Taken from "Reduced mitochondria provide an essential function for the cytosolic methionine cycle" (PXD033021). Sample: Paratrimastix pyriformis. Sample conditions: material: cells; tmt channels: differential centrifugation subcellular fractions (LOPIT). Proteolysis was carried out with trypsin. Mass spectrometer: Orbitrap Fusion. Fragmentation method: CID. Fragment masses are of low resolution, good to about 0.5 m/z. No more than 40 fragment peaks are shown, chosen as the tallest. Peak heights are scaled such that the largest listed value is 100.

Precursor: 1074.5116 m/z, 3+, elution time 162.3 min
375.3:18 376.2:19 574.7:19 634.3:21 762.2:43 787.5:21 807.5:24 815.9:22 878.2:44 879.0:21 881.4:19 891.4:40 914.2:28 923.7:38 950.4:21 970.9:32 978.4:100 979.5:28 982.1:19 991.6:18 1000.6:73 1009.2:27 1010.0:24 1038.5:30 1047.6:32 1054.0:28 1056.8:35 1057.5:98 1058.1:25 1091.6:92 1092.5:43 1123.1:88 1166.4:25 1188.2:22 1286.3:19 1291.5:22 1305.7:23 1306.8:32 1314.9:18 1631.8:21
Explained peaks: 375.3 y3+, 634.3 y5+, 762.2 y6+, 787.5 y14-H2O++, 807.5 b5+, 815.9 b12++, 891.4 y7+, 923.7 b14++, 978.4 y8+, 979.5 y8+ iso1, 1000.6 b16-H2O++, 1038.5 b7+, 1091.6 y9+, 1166.4 b19++, 1305.7 y11+
Leading candidate: [TMT6plex]-YTELAAC[Carbamidomethyl]FQDMAQSATIISEQC[Carbamidomethyl]VEAR
Confidence in the match: 90%
Runners-up: nothing close
Monoisotopic mass: 3220.5042 Da
Precursor error: +2.7 ppm
Backbone bonds with an ion: 11 of 25
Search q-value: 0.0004
Source protein: Dedicator of cytokinesis protein 7 (PAPYR_8543, A0ABQ8UAH6)
Protein positions: 997-1022
Species: Paratrimastix pyriformis